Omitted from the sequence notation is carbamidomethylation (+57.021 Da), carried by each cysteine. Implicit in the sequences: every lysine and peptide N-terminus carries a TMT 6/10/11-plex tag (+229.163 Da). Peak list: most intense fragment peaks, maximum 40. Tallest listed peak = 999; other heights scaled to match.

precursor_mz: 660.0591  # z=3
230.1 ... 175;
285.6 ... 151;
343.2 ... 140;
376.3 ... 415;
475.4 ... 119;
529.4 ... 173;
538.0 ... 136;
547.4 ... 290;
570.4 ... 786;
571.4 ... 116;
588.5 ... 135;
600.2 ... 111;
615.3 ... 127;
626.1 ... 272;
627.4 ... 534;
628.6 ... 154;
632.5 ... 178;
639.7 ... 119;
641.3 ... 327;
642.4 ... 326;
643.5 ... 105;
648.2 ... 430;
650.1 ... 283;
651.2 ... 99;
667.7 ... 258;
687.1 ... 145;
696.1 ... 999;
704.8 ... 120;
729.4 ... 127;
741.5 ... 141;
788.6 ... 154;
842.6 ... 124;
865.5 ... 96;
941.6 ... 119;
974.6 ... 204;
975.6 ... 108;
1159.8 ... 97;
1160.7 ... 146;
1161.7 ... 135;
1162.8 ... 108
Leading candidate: LATLIYTSGTTGPPK
Est. probability: 0.99
Modifications: only the fixed ones; Molecular formula: C85[13C]8H154N18[15N]2O26; Precursor error: +0.1 ppm; Matched intensity: 45%; Cleavages seen: 6 of 14; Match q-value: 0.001; Protein match: Long-chain-fatty-acid CoA ligase (Synpcc7942_0918, Q31PS1); Protein positions: 204-218; Species: Synechococcus elongatus; Neutral mass: 1977.155 Da; Residues whose order the peaks leave open: A2-I5, Y6-T10
Fragment assignments: 285.6 [y3(2+)]; 343.2 [b1]; 376.3 [y1]; 538.0 [y9(2+) or b8-H2O(2+)]; 570.4 [y3]; 571.4 [y3 isotope]; 626.1 [b10(2+)]; 627.4 [y4]; 628.6 [y4 isotope]; 696.1 [b12-H2O(2+)]; 704.8 [b12(2+)]; 741.5 [b5]

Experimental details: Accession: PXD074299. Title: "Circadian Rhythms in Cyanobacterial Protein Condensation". The sample analysed here came from Synechococcus elongatus PCC 7942 = FACHB-805. Cleavage enzyme: trypsin. Acquisition: CID on Orbitrap Fusion Lumos. Fragment tolerance: 0.5 m/z.